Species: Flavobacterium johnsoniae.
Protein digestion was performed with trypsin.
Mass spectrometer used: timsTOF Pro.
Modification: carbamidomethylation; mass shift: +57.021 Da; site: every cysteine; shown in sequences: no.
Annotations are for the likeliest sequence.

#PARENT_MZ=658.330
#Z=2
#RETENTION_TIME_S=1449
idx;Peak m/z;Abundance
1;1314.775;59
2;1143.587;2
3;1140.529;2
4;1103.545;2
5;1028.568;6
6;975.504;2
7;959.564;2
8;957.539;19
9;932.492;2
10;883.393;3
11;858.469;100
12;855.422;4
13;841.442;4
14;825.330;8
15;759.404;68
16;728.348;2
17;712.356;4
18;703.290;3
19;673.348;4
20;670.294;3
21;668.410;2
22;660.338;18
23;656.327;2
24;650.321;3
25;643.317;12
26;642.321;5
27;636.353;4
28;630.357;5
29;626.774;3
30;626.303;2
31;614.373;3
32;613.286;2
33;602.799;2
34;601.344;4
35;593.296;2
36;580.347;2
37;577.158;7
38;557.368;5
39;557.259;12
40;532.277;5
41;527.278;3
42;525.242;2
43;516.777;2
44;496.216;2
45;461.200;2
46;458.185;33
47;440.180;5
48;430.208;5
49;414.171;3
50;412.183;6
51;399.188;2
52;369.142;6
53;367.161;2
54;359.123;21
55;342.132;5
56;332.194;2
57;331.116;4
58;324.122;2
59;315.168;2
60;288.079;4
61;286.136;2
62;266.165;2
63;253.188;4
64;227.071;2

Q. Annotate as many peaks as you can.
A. 288.08 b3, 315.17 y3-NH3, 332.19 y3, 359.12 b4, 440.18 b5-H2O, 458.19 b5, 532.28 y5, 557.26 b6, 642.32 y6-H2O, 643.32 y6-NH3, 656.33 b7, 660.34 y6, 759.40 y7, 841.44 y8-NH3, 855.42 b9, 858.47 y8, 957.54 y9, 1028.57 y10, 1143.59 y11

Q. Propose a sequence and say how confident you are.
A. N[Deamidated]GDAVVVQAENAK (almost certain, 99%)

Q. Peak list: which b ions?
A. b3, b4, b5, b6, b7 and b9.